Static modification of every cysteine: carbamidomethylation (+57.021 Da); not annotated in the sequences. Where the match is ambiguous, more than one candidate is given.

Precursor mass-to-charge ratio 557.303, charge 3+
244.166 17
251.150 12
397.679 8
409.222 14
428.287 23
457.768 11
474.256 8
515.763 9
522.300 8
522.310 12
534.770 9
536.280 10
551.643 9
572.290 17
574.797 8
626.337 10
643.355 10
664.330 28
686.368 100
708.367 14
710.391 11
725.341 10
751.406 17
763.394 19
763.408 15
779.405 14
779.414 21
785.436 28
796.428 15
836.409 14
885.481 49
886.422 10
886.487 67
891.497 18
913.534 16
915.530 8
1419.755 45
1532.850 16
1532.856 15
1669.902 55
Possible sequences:
1. HLTGIGEAKVEYGAPK [99%]
Monoisotopic mass: 1668.8835 Da
Matched intensity: 37%
Backbone bonds with an ion: 9 of 15
Protein match: Chaperone protein HtpG (htpG, A0A3M7TIL3)
Location: 45-60
Order not fixed by the main ion series: T3-G4, G6-E7, E11-A14, P15-K16
Ion assignments: y2 +PK 244.17, y6 664.33, y7 +V 763.39, y8 +K 891.50, y11^2 +GEA 574.80, y14 +TGI 1419.76, y14^2 710.39, y15 +L 1532.85, b2 +HL 251.15, b4 +TG 409.22, b5 +I 522.30, b7 +GE 708.37, b8 +A 779.41, a8 751.41, prec 1669.90

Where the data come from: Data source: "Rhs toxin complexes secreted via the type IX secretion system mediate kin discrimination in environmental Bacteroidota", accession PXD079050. Species of origin: Chryseobacterium nematophagum. Recorded for this sample: material: culture supernatant (secreted proteins); genotype: wild type; time: overnight culture; extract: TCA precipitation. Protease used: trypsin. The data come from timsTOF HT.